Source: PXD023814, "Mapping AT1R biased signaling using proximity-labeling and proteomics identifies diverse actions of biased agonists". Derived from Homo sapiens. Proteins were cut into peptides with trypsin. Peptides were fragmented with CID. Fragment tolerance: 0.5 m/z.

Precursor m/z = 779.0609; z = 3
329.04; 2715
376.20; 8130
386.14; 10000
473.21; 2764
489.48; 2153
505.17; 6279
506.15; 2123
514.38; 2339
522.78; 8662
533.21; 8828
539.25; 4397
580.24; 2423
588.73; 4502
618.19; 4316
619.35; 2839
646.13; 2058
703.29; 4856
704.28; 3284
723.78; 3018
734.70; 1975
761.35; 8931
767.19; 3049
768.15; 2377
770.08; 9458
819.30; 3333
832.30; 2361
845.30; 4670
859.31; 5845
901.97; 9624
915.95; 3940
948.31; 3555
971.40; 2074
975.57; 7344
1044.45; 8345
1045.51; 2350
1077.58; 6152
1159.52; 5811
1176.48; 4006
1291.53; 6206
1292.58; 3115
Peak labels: y3 (329.04), y4 (386.14), y10++ (522.78), y5 (533.21), b3-H2O or b7++ (539.25), y11++ (580.24), y6 or b9++ (646.13), y7 (703.29), b5 (819.30), y8 (832.30), b13++ (845.30), b14++ (901.97), b6 (948.31), b15++ (975.57), y10 (1044.45), y10 13C (1045.51), b7 (1077.58), y11 (1159.52), b8 (1176.48), b9 (1291.53), b9 13C (1292.58)
Rank 1: (+229.16)-LTIFDEEVDPDEGLFGPGR, very high, 99%
Modified residues: a TMT 6/10/11-plex tag on the N-terminus; Elemental formula: C102[13C]4H160N23[15N]O35; Precursor mass error: +1.1 ppm; Share of listed intensity explained: 58%; Cleavages seen: 11 of 18; Taxon: Homo sapiens